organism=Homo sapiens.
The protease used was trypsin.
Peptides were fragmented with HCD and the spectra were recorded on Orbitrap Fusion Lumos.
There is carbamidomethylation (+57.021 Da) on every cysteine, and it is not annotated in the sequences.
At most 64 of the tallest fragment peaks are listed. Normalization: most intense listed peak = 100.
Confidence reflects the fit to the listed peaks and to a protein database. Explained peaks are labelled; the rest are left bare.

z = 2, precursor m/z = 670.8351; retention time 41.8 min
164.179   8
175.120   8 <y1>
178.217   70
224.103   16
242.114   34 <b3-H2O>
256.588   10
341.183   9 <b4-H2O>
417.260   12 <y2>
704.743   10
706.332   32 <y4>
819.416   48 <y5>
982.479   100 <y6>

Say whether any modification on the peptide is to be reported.
Yes, this peptide has a diglycine remnant of ubiquitin on K9.

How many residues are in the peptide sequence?
10 residues long.

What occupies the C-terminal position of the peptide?
Arginine (R).

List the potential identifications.
GTTVYLCEK[+114.0429]R - 99%

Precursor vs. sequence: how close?
Expected m/z 670.8350; deviation +0.2 ppm.

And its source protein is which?
Exosome complex exonuclease RRP44 (DIS3, Q9Y2L1), residues 527 to 536.